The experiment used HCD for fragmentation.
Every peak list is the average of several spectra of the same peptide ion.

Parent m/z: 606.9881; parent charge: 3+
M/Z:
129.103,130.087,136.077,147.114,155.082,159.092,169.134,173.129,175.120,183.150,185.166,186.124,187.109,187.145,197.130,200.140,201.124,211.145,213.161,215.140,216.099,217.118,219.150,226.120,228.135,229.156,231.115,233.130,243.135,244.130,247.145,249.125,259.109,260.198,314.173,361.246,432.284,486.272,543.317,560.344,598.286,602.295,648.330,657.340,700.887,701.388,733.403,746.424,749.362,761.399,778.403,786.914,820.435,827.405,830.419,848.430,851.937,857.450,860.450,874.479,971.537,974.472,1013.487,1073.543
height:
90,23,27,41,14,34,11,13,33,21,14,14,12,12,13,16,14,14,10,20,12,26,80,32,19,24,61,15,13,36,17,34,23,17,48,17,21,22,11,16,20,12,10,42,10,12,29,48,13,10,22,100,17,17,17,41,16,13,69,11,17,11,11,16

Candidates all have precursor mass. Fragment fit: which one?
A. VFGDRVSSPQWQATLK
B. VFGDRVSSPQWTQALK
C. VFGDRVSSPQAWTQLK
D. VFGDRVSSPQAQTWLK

A, sequence VFGDRVSSPQWQATLK.

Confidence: 99%
Peak labels: 147.11 y1; 260.20 y2; 361.25 y3; 432.28 y4; 560.34 y5; 746.42 y6; 874.48 y7; 971.54 y8; 486.27 y8^2; 700.89 y12^2; 786.91 y14^2; 860.45 y15^2; 247.15 b2; 761.40 b7; 848.43 b8; 1073.54 b10; 129.10 y1-18; 130.09 y1-17; 543.32 y5-17; 857.45 y7-17; 778.40 y14-17^2; 851.94 y15-17^2; 657.34 b6-17; 830.42 b8-18; 219.15 a2; 733.40 a7; 820.44 a8; 187.11 internal VS; 187.15 internal TL-28; 197.13 internal TL-18; 215.14 internal TL; 226.12 internal PQ; 159.09 imm. W; 701.39 y12^2+i